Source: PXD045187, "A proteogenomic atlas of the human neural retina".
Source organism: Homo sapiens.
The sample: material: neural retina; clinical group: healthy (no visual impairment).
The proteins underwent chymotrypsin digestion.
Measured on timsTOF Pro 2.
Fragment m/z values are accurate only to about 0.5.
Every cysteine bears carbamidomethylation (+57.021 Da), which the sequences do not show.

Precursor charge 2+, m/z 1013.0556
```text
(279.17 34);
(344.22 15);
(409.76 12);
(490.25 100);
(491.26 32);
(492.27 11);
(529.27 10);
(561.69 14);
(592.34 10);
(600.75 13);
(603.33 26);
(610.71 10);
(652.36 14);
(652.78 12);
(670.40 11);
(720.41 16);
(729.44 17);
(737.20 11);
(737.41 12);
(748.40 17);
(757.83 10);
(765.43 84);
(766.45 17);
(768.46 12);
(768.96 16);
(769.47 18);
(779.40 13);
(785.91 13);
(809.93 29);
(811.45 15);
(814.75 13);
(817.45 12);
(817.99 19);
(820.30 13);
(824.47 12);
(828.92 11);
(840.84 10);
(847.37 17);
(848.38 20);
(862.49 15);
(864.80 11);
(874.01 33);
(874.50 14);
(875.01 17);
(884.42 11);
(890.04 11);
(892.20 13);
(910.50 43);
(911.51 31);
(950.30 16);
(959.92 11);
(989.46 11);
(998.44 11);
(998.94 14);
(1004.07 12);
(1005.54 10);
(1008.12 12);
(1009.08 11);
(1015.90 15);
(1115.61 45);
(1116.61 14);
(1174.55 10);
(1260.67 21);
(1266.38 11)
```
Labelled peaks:
y(4): 490.25
b(8): 765.43
b(12): 1115.61
y(8): 910.50
y(2): 279.17
b(18)++: 874.01
y(4) isotope: 491.26
y(8) isotope: 911.51
y(5): 603.33
y(12): 1260.67
b(8)-NH3: 748.40
b(8) isotope: 766.45
b(9): 862.49
b(4): 344.22
b(7): 652.36
b(12) isotope: 1116.61
parent-H2O++: 1004.07
a(8): 737.41
Call: SGKAPPNLPPGVPPLLPNPY
Match probability: 0.99
Modified residues: none | Bond coverage: 8 of 19 | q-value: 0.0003 | From protein: Ubiquitin-associated protein 2-like (UBAP2L, Q14157) | Measured neutral mass: 2024.097 Da | Order not fixed by the main ion series: S1-A4, P5-N7, P10-V12, P13-L15, P17-N18, P19-Y20